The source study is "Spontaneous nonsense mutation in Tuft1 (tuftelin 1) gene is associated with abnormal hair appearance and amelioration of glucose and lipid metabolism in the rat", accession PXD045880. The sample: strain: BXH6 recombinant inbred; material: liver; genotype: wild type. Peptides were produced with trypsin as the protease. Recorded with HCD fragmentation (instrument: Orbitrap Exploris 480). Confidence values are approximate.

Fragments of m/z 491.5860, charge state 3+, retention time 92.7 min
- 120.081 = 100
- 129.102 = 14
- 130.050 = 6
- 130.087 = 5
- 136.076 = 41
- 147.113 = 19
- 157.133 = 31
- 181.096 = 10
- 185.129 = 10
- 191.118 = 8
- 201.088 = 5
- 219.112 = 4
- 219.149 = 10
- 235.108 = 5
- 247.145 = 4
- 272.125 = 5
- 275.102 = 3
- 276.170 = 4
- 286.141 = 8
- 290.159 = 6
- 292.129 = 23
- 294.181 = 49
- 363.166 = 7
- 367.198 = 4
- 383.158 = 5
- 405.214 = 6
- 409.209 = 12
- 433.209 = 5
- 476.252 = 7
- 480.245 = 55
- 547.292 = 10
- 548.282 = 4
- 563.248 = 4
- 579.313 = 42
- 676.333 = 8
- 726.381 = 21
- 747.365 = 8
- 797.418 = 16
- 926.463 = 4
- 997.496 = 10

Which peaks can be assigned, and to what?
y1 +K (147.113), y2 +F (294.181), y3 +D (409.209), y4 +A (480.245), y5 +V (579.313), y5(2+) (290.159), y6 +F (726.381), y7 +A (797.418), y8 +E (926.463), y9 +A (997.496), b2 +AL (185.129), b4 +YQ (476.252), b5 +A (547.292), b6 +E (676.333), b7 +A (747.365), y1-H2O (129.102), y1-NH3 (130.087), y2-H2O (276.170), a2 (157.133), int AF-CO (191.118), int AE (201.088), int AF (219.112), int FV-CO (219.149), int FV (247.145), int AEA (272.125), int VAD (286.141), int YQ (292.129), int YQA (363.166), int LYQ (405.214), int FVAD (433.209), F immonium (120.081), Y immonium (136.076)

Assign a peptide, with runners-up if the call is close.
{"ALYQAEAFVADFK": 0.99}

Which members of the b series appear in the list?
b2, b4, b5, b6 and b7.

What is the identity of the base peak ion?
The peak at m/z 120.081 is assigned to F immonium, which represents the immonium ion of phenylalanine.

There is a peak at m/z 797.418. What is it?
The peak at m/z 797.418 is assigned to y7, which represents the last 7 residues (AFVADFK), charge 1+.